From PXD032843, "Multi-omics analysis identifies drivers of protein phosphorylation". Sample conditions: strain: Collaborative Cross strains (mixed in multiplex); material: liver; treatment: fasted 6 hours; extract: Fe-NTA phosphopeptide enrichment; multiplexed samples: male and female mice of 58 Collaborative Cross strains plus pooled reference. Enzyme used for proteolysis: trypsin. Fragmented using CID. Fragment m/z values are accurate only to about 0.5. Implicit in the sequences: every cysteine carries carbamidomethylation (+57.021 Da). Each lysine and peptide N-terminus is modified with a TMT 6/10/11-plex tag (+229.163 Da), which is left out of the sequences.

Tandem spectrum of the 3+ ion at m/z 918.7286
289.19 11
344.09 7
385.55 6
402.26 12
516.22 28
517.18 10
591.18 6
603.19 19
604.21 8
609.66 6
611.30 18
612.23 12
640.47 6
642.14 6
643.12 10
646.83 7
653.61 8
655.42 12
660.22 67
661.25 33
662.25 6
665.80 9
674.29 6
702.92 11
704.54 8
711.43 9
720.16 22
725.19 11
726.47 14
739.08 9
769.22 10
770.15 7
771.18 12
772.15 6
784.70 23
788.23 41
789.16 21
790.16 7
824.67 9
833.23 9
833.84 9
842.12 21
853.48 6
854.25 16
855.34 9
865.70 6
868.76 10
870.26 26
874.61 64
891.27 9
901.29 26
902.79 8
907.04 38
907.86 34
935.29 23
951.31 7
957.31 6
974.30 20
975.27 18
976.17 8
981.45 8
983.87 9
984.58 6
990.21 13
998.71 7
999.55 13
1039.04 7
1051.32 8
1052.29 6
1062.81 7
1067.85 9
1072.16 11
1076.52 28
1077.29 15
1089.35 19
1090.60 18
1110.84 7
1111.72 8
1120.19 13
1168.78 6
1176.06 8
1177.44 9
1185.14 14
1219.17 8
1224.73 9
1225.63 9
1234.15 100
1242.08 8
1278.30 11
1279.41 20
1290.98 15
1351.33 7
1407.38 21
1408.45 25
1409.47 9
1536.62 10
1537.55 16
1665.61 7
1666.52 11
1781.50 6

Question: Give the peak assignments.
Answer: 344.09 -> b1; 402.26 -> y3; 516.22 -> y4; 517.18 -> y4 M+1; 603.19 -> y5; 604.21 -> y5 M+1; 609.66 -> y11^2; 611.30 -> b4; 642.14 -> y6-H2O; 660.22 -> y6; 661.25 -> y6 M+1; 674.29 -> y12^2; 725.19 -> b5; 739.08 -> y13^2; 769.22 -> b11^2; 784.70 -> b12-H3PO4^2; 788.23 -> y7; 789.16 -> y7 M+1; 833.23 -> b12^2; 854.25 -> b6; 855.34 -> b6 M+1; 870.26 -> b14-H3PO4^2; 891.27 -> b13^2; 935.29 -> b15-H3PO4^2; 957.31 -> y9-NH3; 974.30 -> y9; 983.87 -> b15^2; 998.71 -> b16-H3PO4^2; 1039.04 -> b16-H2O^2; 1051.32 -> b8-H3PO4; 1052.29 -> b8-H3PO4 M+1; 1072.16 -> y18^2; 1076.52 -> b17^2; 1089.35 -> y10; 1110.84 -> b18-H2O^2; 1177.44 -> y20^2 or b19^2; 1278.30 -> b9; 1290.98 -> b21^2; 1407.38 -> b10; 1536.62 -> b11; 1665.61 -> b12

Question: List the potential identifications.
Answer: NGPLNES(ph)QEEEEDGEQGSNLNR
Reliability: 99%

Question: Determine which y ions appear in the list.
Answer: y3, y4, y5, y6, y7, y9, y10, y11, y12, y13 and y18.

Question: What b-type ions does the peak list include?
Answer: b1, b4, b5, b6, b9, b10, b11, b12, b13, b15, b17 and b21.

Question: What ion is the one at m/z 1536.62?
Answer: m/z 1536.62 = b11; the first 11 residues (NGPLNESQEEE), charge 1+.